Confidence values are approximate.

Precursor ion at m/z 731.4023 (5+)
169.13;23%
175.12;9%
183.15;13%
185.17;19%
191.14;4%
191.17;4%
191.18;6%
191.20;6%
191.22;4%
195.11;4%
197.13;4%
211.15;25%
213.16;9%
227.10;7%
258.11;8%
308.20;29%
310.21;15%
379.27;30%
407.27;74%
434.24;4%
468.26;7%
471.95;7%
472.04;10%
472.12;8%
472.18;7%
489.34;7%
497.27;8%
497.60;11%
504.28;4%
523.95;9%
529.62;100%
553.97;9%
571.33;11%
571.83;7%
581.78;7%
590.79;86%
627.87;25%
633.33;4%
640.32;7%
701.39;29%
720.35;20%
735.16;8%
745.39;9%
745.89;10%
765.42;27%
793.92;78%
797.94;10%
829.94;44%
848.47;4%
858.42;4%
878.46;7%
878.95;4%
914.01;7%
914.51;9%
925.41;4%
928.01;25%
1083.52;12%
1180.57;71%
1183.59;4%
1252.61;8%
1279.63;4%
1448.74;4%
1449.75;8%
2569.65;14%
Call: LVPPLVPQRPAQGLM(ox)QEPVPPLVPPEHSELSER (very likely)
Modifications: oxidation on M15
Elemental formula: C164H266N44O48S
Monoisotopic mass: 3651.9447 Da
Precursor error: +8.3 ppm
Matched intensity: 67%
Bond coverage: 12 of 32
Source protein: Structure-specific endonuclease subunit SLX4 (SLX4, Q8IY92)
Taxon: Homo sapiens
Matched peaks:
- internal VP-CO, 169.13
- y1, 175.12
- internal PL-CO, 183.15
- a2, 185.17
- internal PP, 195.11
- internal VP, 197.13
- internal PL, 211.15
- b2, 213.16
- internal EP, 227.10
- internal QE, 258.11
- internal PPL, 308.20
- b3, 310.21
- a4, 379.27
- b4, 407.27
- y13^3+, 497.27
- y13^3+ isotope, 497.60
- y4, 504.28
- y14^3+, 529.62
- y10-H2O^2+, 581.78
- y10^2+, 590.79
- y5, 633.33
- y11^2+, 640.32
- y6, 720.35
- y13^2+, 745.39
- y13^2+ isotope, 745.89
- y14^2+, 793.92
- precursor^4+, 914.01
- y9, 1083.52
- y10, 1180.57
- y11, 1279.63

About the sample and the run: organism=Homo sapiens. Sample details: strain: HEK293T; material: cells; treatment: mitomycin C; dose: 100 ng/ml; time: 24 h; extract: tandem affinity purification (streptavidin and S-protein beads). Protease used: trypsin. Peptides were fragmented with HCD and the spectra were recorded on Q Exactive.